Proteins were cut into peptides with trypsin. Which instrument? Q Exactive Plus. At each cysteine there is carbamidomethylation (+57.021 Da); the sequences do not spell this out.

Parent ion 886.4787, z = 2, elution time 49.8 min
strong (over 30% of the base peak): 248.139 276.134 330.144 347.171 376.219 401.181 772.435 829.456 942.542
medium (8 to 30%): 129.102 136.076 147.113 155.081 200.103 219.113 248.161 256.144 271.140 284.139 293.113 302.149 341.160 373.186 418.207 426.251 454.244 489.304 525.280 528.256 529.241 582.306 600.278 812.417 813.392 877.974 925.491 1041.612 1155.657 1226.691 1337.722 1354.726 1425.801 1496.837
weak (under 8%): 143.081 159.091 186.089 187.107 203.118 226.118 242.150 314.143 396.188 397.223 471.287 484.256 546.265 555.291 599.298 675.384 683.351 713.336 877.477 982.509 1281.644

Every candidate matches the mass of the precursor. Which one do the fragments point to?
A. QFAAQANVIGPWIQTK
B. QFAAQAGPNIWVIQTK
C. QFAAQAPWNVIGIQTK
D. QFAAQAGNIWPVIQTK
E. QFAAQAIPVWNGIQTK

A

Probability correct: 99%
Peak identities: y1+ at 147.113; y2+ at 248.161; y3+ at 376.219; y4+ at 489.304; y5+ at 675.384; y6+ at 772.435; y7+ at 829.456; y8+ at 942.542; y9+ at 1041.612; y10+ at 1155.657; y11+ at 1226.691; y13+ at 1425.801; y14+ at 1496.837; b2+ at 276.134; b3+ at 347.171; b4+ at 418.207; b5+ at 546.265; y1-H2O+ at 129.102; y4-H2O+ at 471.287; y12-NH3+ at 1337.722; b3-NH3+ at 330.144; b4-NH3+ at 401.181; b5-H2O+ at 528.256; b5-NH3+ at 529.241; b6-H2O+ at 599.298; b6-NH3+ at 600.278; b7-H2O+ at 713.336; b8-NH3+ at 813.392; b9-H2O+ at 925.491; b10-H2O+ at 982.509; a2+ at 248.139; p-H2O++ at 877.477; p-NH3++ at 877.974; int. AA at 143.081; int. GP at 155.081; int. AN at 186.089; int. AQ at 200.103; int. FA at 219.113; int. IQ at 242.150; int. PW-CO at 256.144; int. AAQ at 271.140; int. PW at 284.139; int. GPW at 341.160; int. PWI at 397.223; int. IGPW at 454.244; int. PWIQ at 525.280; imm(W) at 159.091